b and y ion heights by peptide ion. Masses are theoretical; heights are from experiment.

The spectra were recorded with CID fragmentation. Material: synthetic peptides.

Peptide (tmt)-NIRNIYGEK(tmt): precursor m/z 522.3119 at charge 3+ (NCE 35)
562.340: 100 <y3>, 725.403: 56 <y4>, 376.276: 46 <y1>,
502.298: 46 <b6++>, 595.330: 44 <b8++>, 364.224: 39 <b4++>,
505.318: 33 <y2>, 307.203: 30 <b3++>, 457.297: 19 <b2>,
420.766: 14 <b5++>, 344.213: 12 <b1>, 611.361: 12 <y8++>,
838.487: 12 <y5>, 952.530: 11 <y6>, 363.205: 7 <y4++>,
530.809: 7 <b7++>, 554.819: 5 <y7++>, 613.398: 5 <b3>,
727.441: 5 <b4>, 188.642: 4 <y1++>, 476.769: 4 <y6++>,
840.525: 4 <b5>, 1003.589: 2 <b6>, 1189.653: 2 <b8>

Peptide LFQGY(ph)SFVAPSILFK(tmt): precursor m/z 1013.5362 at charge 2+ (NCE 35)
933.597: 100 <y6>, 1004.634: 32 <y7>, 1093.475: 30 <b9>,
636.428: 14 <y3>, 883.460: 13 <y13++>, 376.276: 11 <y1>,
923.370: 10 <b7>, 1103.703: 10 <y8>, 523.344: 9 <y2>,
689.269: 7 <b5>, 956.994: 7 <y14++>, 1337.803: 5 <y10>,
749.512: 4 <y4>, 776.302: 4 <b6>, 1022.438: 4 <b8>,
836.544: 3 <y5>, 1250.771: 3 <y9>, 1390.644: 3 <b12>,
389.218: 2 <b3>, 819.431: 2 <y12++>, 1277.560: 2 <b11>,
625.889: 1 <y9++>, 1190.528: 1 <b10>, 1503.728: 1 <b13>,
1637.854: 1 <y12>

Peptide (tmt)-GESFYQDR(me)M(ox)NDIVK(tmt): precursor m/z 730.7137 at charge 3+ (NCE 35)
801.856: 100 <b11++>, 703.455: 90 <y4>, 588.428: 84 <y3>,
770.903: 54 <y10++>, 1056.484: 50 <b7>, 567.829: 48 <y7++>,
687.321: 39 <b9++>, 376.276: 20 <y1>, 475.344: 20 <y2>,
650.335: 15 <b4>, 689.372: 11 <y9++>, 817.498: 11 <y5>,
813.398: 10 <b5>, 613.804: 9 <b8++>, 858.398: 9 <b12++>,
482.770: 8 <y6++>, 907.933: 8 <b13++>, 416.234: 7 <b2>,
941.457: 7 <b6>, 887.953: 6 <y12++>, 503.266: 5 <b3>,
625.342: 4 <y8++>, 287.192: 3 <b1>, 744.343: 3 <b10++>,
844.437: 3 <y11++>, 964.534: 3 <y6>, 952.475: 2 <y13++>

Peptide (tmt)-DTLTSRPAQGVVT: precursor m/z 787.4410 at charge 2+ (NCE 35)
678.378: 100 <b11++>, 727.912: 51 <b12++>, 628.843: 11 <b10++>,
600.333: 10 <b9++>, 1229.685: 10 <y12>, 345.197: 9 <b1>,
747.409: 8 <b5>, 903.510: 7 <b6>, 1071.600: 6 <b8>,
559.329: 5 <b3>, 660.377: 5 <b4>, 671.372: 5 <y7>,
1015.553: 5 <y10>, 1128.637: 4 <y11>, 446.245: 3 <b2>,
914.505: 3 <y9>, 1355.748: 3 <b11>, 452.258: 2 <b6++>,
536.303: 2 <b8++>, 615.346: 2 <y12++>, 827.473: 2 <y8>,
1199.658: 1 <b9>